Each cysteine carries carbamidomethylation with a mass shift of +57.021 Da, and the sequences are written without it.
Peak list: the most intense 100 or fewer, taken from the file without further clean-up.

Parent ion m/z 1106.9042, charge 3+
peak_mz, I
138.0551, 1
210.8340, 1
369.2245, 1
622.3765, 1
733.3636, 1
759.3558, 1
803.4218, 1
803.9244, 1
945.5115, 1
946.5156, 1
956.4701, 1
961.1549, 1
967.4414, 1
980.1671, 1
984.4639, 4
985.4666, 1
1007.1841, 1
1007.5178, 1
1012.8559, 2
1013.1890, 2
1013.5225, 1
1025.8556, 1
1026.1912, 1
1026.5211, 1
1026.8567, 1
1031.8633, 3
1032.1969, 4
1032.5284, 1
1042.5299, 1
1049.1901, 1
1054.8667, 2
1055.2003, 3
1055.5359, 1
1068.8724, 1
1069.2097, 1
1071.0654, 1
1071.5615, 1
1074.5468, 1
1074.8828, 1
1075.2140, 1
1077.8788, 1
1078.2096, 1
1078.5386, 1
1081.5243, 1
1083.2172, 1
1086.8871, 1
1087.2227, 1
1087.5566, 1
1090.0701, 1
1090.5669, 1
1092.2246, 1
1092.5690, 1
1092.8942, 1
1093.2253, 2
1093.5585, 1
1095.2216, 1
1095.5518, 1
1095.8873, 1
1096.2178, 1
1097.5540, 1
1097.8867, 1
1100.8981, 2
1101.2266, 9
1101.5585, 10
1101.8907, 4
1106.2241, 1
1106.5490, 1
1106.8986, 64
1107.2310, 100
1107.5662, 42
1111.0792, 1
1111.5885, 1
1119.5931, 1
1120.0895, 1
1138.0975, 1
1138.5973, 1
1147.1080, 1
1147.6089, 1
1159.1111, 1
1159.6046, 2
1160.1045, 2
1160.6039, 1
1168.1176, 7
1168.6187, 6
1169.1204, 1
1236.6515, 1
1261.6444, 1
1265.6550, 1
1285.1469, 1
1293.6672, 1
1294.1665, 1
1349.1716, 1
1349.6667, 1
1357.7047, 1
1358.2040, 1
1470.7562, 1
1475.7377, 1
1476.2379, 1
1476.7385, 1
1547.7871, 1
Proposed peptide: PQGPPQQGGHPPPPQGRPQGPPQQGGHPRPPR - 99%
Modifications: none; Chemical formula: C144H220N52O40; Theoretical neutral mass: 3317.6779 Da; Matched intensity: 90%; Protein's organism: Homo sapiens; Residues the ladder does not order: P4-Q6, P13-R17, P18-H27, P28-R29, P30-R32
Identified fragments: 369.22 y3, 622.38 y5, 733.36 b7, 803.42 y15(2+), 803.92 y15(2+)+i, 956.47 a10, 967.44 b10-NH3, 984.46 b10, 985.47 b10+i, 1012.86 y29(3+), 1013.19 y29(3+)+i, 1013.52 y29(3+)+2i, 1031.86 y30(3+), 1032.20 y30(3+)+i, 1032.53 y30(3+)+2i, 1071.07 y20(2+), 1071.56 y20(2+)+i, 1074.55 y31(3+), 1074.88 y31(3+)+i, 1075.21 y31(3+)+2i, 1081.52 b11, 1100.90 p-H2O(3+), 1101.23 p-NH3(3+), 1101.56 p-NH3(3+)+i, 1101.89 p-NH3(3+)+2i, 1106.90 p(3+), 1107.23 p(3+)+i, 1107.57 p(3+)+2i, 1111.08 y21-NH3(2+), 1111.59 y21-NH3(2+)+i, 1119.59 y21(2+), 1120.09 y21(2+)+i, 1159.60 y22-NH3(2+), 1160.10 y22-NH3(2+)+i, 1160.60 y22-NH3(2+)+2i, 1168.12 y22(2+), 1168.62 y22(2+)+i, 1169.12 y22(2+)+2i, 1236.65 y23(2+), 1285.15 y25-NH3(2+), 1293.67 y25(2+), 1294.17 y25(2+)+i, 1349.17 b27(2+), 1349.67 b27(2+)+i, 1357.70 y26(2+), 1358.20 y26(2+)+i, 1475.74 b29(2+), 1476.24 b29(2+)+i, 1476.74 b29(2+)+2i

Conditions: The biological material was derived from Homo sapiens. The proteins underwent trypsin digestion. Note that fragmentation was by HCD.